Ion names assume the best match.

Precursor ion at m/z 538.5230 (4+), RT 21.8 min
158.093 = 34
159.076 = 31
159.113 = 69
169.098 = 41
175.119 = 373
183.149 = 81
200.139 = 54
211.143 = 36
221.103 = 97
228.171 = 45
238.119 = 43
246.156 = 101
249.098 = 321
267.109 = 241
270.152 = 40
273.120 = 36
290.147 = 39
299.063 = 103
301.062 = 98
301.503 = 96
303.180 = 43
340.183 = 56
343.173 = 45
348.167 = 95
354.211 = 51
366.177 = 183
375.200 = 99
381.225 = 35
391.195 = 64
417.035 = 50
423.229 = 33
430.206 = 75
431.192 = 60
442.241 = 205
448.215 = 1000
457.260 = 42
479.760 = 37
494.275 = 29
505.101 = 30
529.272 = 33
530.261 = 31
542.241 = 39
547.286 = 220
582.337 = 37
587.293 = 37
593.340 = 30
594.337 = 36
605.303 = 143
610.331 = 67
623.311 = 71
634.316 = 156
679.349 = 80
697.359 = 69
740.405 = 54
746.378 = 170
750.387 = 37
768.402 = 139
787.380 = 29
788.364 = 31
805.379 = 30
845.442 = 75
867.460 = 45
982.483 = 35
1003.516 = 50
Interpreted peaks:
158.093: y1-NH3
159.076: internal-GT
169.098: internal-AP
175.119: y1
183.149: internal-PL-CO
200.139: internal-KA
211.143: internal-PL
228.171: internal-VK
249.098: b2-H2O
267.109: b2
273.120: y2-NH3
290.147: y2
348.167: b3-H2O
354.211: internal-PGKA
366.177: b3
391.195: y3
430.206: y4-H2O
431.192: y4-NH3
448.215: y4
479.760: b9-H2O^2
494.275: b4
529.272: y5-H2O
530.261: y5-NH3
542.241: internal-PLC[Carbamidomethyl]GN
547.286: y5
605.303: b5-H2O
623.311: b5
634.316: y6
805.379: y8
Best candidate: EHVKEPGKAPLC[Carbamidomethyl]GNSVGTDR, probability 99%
Modified residues: carbamidomethylation on C12
Elemental formula: C89H147N29O31S
Matched intensity: 61%
Order not shown by the fragments: E1-H2, P6-C12, G13-N14

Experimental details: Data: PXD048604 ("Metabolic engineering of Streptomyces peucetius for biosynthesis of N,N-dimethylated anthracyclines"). Species: Streptomyces peucetius subsp. caesius. Proteolytic enzyme: trypsin. Mass spectrometer Q Exactive HF, fragmentation HCD.